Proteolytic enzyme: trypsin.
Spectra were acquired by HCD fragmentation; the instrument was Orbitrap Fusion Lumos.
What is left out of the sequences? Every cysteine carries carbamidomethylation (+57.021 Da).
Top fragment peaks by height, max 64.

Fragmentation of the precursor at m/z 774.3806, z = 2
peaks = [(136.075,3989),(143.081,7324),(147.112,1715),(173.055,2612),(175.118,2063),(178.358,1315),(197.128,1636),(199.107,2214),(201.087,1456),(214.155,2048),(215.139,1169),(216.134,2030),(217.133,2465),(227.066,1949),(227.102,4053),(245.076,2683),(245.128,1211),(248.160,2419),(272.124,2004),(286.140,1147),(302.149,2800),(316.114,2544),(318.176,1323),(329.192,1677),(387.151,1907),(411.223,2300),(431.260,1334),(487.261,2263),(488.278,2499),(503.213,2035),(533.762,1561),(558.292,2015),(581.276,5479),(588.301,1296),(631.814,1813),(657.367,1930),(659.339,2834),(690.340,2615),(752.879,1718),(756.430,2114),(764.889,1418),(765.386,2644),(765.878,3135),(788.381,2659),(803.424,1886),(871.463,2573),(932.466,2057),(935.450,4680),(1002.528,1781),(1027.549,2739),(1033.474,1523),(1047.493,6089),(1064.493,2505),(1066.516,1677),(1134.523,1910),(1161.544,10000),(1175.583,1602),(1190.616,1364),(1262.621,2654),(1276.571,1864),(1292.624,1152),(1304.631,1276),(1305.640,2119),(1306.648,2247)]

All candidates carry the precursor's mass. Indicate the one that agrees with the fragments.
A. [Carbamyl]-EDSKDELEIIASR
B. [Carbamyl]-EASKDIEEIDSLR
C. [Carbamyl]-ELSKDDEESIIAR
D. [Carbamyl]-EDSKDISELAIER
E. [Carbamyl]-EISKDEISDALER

The answer is E.

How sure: probable
Fragment ions: 173.055 -> b1+; 175.118 -> y1+; 286.140 -> b2+; 488.278 -> y4+; 588.301 -> y10++; 631.814 -> y11++; 690.340 -> y6+; 803.424 -> y7+; 932.466 -> y8+; 1047.493 -> y9+; 1175.583 -> y10+; 1262.621 -> y11+